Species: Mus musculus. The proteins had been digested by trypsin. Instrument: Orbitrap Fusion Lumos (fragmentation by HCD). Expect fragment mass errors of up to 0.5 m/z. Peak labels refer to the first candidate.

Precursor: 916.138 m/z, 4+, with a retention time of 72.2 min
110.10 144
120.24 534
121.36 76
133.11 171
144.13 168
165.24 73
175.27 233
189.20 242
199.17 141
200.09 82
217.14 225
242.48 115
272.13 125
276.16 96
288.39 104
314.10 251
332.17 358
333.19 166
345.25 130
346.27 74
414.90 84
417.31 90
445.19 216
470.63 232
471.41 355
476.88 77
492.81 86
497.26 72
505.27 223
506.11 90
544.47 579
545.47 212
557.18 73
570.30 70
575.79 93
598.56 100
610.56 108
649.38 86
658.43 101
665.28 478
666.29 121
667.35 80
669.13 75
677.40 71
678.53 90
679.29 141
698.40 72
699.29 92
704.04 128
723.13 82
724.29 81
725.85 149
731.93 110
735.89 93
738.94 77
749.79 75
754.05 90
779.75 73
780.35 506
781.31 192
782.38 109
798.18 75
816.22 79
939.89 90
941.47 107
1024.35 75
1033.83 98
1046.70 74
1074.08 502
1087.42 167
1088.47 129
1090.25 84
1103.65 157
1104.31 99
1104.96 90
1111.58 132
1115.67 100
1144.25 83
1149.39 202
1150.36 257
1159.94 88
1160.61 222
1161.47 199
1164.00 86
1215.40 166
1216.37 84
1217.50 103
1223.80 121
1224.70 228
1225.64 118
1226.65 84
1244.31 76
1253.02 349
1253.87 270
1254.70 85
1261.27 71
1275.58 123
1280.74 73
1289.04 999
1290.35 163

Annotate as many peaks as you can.
175.27  y1 +R
345.25  y3 +GL
505.27  y4 +C(+57.02)
665.28  y5 +C(+57.02)
780.35  y6 +D
1087.42  y8 +FC(+57.02)
544.47  y8^2
217.14  b2 +DT
332.17  b3 +D
445.19  b4 +L
679.29  b6 +FS
749.79  b12^2
1103.65  b18^2
1159.94  b19^2 +L
1253.02  b21^2 +QG
1074.08  y18-18^2
314.10  b3-18
189.20  a2
110.10  imm(H)
120.24  imm(F)
506.11  y4 iso1
666.29  y5 iso1
781.31  y6 iso1
1088.47  y8 iso1

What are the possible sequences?
- DTDLFSHPTYC(+57.02)C(+57.02)VC(+57.02)AQHILQGAFC(+57.02)DC(+57.02)C(+57.02)GLR | 99%

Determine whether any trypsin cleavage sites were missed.
Zero missed sites.

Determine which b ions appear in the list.
b2, b3, b4, b6, b12, b18, b19 and b21.